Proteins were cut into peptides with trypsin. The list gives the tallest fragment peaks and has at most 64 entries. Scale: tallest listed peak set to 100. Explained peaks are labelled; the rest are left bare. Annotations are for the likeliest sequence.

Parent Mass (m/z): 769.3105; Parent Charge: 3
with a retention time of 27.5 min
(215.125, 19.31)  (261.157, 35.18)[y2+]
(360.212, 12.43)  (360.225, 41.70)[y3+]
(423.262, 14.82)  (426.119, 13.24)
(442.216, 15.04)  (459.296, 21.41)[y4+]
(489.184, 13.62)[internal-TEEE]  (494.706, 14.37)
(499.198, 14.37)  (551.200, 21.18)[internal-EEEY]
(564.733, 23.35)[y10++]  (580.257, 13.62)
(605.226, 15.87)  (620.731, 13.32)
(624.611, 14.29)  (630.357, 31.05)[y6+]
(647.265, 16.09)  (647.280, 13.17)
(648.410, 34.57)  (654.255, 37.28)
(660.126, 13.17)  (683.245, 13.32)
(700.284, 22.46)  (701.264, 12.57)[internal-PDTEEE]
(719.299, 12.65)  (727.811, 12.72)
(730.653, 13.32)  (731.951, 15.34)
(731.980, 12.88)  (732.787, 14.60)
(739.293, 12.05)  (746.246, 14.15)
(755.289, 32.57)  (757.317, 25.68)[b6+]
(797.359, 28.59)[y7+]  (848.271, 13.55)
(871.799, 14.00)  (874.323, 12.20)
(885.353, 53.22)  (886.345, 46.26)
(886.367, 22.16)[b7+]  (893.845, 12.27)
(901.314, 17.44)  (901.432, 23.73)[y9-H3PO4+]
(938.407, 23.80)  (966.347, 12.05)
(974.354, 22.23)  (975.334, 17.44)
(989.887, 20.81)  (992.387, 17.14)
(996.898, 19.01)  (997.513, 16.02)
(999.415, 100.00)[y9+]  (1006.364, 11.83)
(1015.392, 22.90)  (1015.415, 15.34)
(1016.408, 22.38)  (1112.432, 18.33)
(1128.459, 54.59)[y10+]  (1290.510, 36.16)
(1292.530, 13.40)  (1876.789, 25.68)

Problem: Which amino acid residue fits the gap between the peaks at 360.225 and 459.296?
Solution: For a gap of 99.071, the match is valine (V), with residue mass 99.068.

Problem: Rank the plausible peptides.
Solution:
- WQPDTEEEYEDSS[+79.9663]GNVVNK - almost certain, 98%

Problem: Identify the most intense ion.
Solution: Peak m/z 999.415 -> y9+: the last 9 residues (DSSGNVVNK), charge 1+.

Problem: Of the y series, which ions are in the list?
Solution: y2, y3, y4, y6, y7, y9 and y10.

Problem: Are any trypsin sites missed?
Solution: Zero missed sites.

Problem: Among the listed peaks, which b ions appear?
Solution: b6 and b7.